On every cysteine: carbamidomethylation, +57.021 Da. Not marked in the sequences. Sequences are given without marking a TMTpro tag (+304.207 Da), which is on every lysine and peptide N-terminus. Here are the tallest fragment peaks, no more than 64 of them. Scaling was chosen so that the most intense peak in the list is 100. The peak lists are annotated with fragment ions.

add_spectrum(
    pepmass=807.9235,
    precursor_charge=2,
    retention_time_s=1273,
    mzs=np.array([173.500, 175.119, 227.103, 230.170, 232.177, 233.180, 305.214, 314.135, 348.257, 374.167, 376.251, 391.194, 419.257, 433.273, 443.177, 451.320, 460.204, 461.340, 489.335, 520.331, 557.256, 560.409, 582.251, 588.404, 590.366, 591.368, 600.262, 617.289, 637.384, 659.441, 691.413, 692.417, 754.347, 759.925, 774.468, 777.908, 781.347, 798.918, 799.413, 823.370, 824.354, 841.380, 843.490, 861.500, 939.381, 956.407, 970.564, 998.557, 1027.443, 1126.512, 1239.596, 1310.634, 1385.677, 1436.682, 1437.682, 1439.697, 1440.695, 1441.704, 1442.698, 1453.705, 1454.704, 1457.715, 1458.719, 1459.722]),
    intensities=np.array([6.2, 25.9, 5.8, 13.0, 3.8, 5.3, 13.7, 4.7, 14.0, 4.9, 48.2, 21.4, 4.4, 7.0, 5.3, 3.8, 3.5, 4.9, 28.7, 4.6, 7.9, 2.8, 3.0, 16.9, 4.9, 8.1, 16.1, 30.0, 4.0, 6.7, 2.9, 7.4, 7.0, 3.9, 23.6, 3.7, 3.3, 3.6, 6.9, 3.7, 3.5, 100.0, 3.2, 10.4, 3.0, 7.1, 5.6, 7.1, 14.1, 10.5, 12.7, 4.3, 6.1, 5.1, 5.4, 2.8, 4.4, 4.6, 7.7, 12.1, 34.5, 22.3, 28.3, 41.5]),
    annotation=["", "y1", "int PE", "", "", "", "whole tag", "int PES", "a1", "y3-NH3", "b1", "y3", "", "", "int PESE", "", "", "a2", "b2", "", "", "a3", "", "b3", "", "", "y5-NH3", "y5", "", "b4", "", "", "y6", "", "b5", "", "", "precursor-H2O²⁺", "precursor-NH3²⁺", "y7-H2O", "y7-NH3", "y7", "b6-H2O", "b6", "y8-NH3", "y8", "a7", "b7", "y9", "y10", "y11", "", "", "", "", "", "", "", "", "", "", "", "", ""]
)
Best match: ALVADSHPESER
Certainty: 99%
PTMs: only the fixed ones
Elemental formula: C62[13C]7H112N18[15N]2O24
Calculated mass: 1613.8334 Da
Share of listed intensity explained: 63%
Backbone bonds with an ion: 9 of 11
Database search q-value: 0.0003
Species: Rattus norvegicus

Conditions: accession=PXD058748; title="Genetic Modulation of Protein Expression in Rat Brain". The biological source of the sample is Rattus norvegicus. Sample details: material: whole brain. Protein digestion was performed with trypsin. Measured on Orbitrap Fusion (HCD).